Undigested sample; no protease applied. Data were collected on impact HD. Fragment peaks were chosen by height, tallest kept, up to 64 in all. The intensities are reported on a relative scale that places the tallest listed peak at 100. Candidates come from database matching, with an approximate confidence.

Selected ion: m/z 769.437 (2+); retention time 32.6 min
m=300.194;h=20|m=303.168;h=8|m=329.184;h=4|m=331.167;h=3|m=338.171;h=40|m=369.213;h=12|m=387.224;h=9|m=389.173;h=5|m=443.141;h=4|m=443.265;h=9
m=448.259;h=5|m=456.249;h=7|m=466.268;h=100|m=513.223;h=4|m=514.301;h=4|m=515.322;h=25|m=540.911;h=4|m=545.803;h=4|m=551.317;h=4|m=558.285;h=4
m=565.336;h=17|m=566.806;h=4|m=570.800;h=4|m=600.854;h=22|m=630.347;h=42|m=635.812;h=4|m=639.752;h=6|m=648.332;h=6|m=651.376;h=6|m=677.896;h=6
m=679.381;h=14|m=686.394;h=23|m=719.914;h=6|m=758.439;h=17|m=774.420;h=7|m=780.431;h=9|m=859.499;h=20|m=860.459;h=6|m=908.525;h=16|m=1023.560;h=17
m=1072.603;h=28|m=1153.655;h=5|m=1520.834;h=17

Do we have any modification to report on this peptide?
No.

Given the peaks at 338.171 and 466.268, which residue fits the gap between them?
Subtraction gives 128.097, which matches the residue mass of lysine (K) (128.095).

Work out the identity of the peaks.
- 338.17: y3 +TAF
- 466.27: y4 +K
- 565.34: y5 +V
- 679.38: y6 +N
- 780.43: y7 +T
- 908.53: y8 +K
- 1023.56: y9 +D
- 300.19: b3 +VLS
- 387.22: b4 +S
- 515.32: b5 +K
- 630.35: b6 +D
- 758.44: b7 +K
- 859.50: b8 +T
- 1072.60: b10 +NV
- 600.85: b11 2+ +K
- 651.38: b12 2+ +T
- 448.26: y4-H2O
- 369.21: b4-H2O
- 677.90: b13-H2O 2+
- 303.17: internal-SSK
- 443.27: internal-KTNV

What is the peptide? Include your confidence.
  VLSSKDKTNVKTAF | 99%